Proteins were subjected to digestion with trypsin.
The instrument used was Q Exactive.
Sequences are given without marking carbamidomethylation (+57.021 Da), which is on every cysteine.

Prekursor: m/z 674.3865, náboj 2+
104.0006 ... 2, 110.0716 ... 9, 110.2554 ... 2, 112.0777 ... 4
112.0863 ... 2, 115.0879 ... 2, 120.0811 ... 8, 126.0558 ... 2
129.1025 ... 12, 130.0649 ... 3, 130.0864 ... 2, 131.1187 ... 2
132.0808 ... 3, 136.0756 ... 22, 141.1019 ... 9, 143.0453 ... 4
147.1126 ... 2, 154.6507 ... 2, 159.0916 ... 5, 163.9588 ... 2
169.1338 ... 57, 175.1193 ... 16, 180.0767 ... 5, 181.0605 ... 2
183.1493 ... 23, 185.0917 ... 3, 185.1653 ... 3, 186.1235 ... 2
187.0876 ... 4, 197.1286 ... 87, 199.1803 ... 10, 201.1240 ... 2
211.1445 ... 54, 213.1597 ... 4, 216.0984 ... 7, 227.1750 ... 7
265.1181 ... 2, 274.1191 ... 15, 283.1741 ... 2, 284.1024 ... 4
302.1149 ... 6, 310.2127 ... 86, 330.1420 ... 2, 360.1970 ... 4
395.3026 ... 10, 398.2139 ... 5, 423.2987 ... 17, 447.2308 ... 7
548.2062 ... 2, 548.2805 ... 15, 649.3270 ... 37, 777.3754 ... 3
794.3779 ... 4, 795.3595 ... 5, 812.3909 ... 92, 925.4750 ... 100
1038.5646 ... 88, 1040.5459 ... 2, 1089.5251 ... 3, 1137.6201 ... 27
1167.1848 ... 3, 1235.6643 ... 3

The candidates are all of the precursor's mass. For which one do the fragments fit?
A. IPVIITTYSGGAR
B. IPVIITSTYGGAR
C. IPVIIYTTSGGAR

C fits best. Matches (b and y ions) = 10 for A, 9 for B and 12 for C.

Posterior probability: 0.99
Ion assignments:
imm. R-NH3 112.0863
imm. Y 136.0756
int PV-CO 169.1338
y_1 175.1193
a_2 183.1493
int VI-CO 185.1653
int PV 197.1286
int II-CO 199.1803
b_2 211.1445
int VI 213.1597
int II 227.1750
int YT 265.1181
b_3 310.2127
y_4 360.1970
a_4 395.3026
b_4 423.2987
y_5 447.2308
y_6 548.2805
y_7 649.3270
y_8-H2O 794.3779
y_8-NH3 795.3595
y_8 812.3909
y_9 925.4750
y_10 1038.5646
y_11 1137.6201